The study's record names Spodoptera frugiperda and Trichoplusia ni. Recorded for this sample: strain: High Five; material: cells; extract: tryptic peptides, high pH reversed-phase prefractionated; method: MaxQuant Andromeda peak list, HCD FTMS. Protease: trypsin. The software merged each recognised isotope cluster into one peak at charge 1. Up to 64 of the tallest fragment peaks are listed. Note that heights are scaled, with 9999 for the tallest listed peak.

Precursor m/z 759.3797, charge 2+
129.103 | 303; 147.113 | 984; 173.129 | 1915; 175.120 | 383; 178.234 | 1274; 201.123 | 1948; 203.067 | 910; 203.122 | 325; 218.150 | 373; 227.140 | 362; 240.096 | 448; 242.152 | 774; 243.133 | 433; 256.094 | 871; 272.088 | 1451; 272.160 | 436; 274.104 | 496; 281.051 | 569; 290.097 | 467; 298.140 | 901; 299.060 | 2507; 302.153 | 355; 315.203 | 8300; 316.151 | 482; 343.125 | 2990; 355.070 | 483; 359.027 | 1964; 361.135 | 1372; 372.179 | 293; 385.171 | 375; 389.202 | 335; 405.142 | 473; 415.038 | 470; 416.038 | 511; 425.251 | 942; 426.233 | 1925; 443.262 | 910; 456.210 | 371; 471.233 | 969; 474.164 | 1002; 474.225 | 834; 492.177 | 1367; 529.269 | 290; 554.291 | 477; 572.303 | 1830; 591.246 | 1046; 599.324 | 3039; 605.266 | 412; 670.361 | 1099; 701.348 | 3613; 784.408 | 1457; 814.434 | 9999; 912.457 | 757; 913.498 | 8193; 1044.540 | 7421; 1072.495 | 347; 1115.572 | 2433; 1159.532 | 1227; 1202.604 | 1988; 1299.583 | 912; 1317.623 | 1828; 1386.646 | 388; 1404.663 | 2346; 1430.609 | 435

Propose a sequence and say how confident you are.
ISDSAMVLEEQPAK
Confidence: 99%

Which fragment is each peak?
y1-H2O: 129.103
y1: 147.113
a2: 173.129
b2: 201.123
int. SD: 203.067
y2: 218.150
int. LE: 243.133
int. DSA-H2O: 256.094
int. SDS-H2O: 272.088
int. DSA: 274.104
int. SDS: 290.097
b3-H2O: 298.140
int. AMV: 302.153
y3: 315.203
b3: 316.151
int. SDSA: 361.135
int. LEE: 372.179
b4-H2O: 385.171
int. DSAM: 405.142
y4-H2O: 425.251
y4-NH3: 426.233
y4: 443.262
b5-H2O: 456.210
b5: 474.225
y5-H2O: 554.291
y5: 572.303
b6: 605.266
y6: 701.348
y7: 814.434
y8: 913.498
y9: 1044.540
y10: 1115.572
y11: 1202.604
y12: 1317.623
y13-H2O: 1386.646
y13: 1404.663

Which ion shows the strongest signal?
Peak m/z 814.434 -> y7: the last 7 residues (LEEQPAK), charge 1+.

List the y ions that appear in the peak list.
y1, y2, y3, y4, y5, y6, y7, y8, y9, y10, y11, y12 and y13.

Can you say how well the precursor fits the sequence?
Computed m/z 759.3794, giving +0.4 ppm error.

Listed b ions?
b2, b3, b5 and b6.